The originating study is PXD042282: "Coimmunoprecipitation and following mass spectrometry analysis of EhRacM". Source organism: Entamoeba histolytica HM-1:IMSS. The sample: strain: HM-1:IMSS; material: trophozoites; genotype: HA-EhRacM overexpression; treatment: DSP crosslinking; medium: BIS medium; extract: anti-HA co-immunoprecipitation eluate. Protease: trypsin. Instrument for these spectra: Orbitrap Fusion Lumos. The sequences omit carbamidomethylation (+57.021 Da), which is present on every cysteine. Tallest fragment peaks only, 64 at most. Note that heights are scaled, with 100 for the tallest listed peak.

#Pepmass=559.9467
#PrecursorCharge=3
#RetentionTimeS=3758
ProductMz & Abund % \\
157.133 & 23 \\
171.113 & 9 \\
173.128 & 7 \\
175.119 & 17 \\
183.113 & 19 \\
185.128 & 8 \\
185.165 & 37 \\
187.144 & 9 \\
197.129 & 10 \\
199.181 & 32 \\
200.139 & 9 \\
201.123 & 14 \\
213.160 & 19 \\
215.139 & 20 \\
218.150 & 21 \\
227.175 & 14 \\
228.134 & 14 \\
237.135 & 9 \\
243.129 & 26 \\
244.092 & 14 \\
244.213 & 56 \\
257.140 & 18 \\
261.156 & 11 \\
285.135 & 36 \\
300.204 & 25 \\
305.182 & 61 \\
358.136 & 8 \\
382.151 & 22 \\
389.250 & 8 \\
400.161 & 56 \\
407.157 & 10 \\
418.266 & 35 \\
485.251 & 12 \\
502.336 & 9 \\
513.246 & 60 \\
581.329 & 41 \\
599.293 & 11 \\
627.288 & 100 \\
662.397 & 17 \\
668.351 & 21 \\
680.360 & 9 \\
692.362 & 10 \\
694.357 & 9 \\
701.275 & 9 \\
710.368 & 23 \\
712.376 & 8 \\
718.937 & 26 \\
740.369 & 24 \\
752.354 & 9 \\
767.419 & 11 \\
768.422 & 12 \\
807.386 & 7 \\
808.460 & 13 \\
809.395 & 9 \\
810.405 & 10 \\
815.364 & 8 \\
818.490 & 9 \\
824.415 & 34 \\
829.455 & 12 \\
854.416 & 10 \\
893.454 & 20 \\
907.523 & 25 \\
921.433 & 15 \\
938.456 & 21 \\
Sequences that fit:
- HFDINLNNEYLSAK - very high, 99%
Modified residues: none
Molecular formula: C75H112N20O24
Theoretical neutral mass: 1676.8158 Da
Precursor error: +1.5 ppm
Cleavages seen: 11 of 13
Source protein: Phospholipase B-like (EHI_118820, C4LYN0)
Residues whose order the peaks leave open: H1-F2, A13-K14
Marked peaks: y2-H2O at 200.14 | y2-NH3 at 201.12 | y2 at 218.15 | int IN at 228.13 | int NE at 244.09 | a2 at 257.14 | b2 at 285.14 | y3 at 305.18 | int NNE at 358.14 | b3-H2O at 382.15 | b3 at 400.16 | int NEY at 407.16 | y4 at 418.27 | a4 at 485.25 | b4 at 513.25 | y5 at 581.33 | a5 at 599.29 | b5 at 627.29 | y6-H2O at 692.36 | y6 at 710.37 | a6 at 712.38 | b6 at 740.37 | y7-NH3 at 807.39 | y7 at 824.42 | b7 at 854.42 | y8-NH3 at 921.43 | y8 at 938.46